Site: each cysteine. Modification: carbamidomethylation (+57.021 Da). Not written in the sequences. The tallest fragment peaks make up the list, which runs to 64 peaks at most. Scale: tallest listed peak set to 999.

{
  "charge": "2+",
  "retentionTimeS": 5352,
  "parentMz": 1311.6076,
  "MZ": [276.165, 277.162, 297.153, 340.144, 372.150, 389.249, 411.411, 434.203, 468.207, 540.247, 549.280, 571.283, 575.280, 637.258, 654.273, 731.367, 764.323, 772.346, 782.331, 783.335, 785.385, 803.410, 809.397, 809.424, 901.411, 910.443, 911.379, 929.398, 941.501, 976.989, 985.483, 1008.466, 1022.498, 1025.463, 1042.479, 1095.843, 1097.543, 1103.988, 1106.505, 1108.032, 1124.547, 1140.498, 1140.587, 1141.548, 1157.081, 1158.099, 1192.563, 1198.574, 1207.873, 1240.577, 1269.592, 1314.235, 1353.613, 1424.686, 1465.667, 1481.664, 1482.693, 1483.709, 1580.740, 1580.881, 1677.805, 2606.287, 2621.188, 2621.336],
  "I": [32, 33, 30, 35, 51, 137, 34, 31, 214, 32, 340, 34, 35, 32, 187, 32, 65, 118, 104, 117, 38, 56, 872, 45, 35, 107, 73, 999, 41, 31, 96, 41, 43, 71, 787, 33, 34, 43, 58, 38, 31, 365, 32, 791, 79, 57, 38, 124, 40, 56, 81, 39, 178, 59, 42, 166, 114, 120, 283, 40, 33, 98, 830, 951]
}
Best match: (pyro)-QLDAGGEQFIVGANVDDTPYCLTR
Estimated probability: 99%
Modifications: cyclisation to pyroglutamate on the N-terminus
Formula: C113H172N30O40S
Calculated monoisotopic mass: 2621.2068 Da
Mass error: -2.3 ppm
Intensity explained: 65%
Cleavages seen: 17 of 23
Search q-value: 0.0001
Precursor neutral mass: 2621.201 Da
Order not fixed by the main ion series: Q1-D3, G6-E7, N14-V15, P19-Y20, T23-R24
Peak identities: y2 at 276.165 | b3 at 340.144 | GGEQ internal at 372.150 | y3 at 389.249 | b5 at 468.207 | y4 at 549.280 | b7-17 at 637.258 | b7 at 654.273 | b8-18 at 764.323 | b8 at 782.331 | y6 at 809.397 | y7 at 910.443 | b9-18 at 911.379 | b9 at 929.398 | y8 at 1025.463 | b10 at 1042.479 | y20^2 at 1106.505 | y9 at 1140.498 | b11 at 1141.548 | b12 at 1198.574 | b13 at 1269.592 | y11 at 1353.613 | b15-17 at 1465.667 | y13 at 1481.664 | b15 at 1482.693 | b15 13C at 1483.709 | y14 at 1580.740

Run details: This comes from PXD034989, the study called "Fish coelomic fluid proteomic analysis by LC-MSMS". Enzymatic digestion was performed using trypsin. Instrument = timsTOF Pro.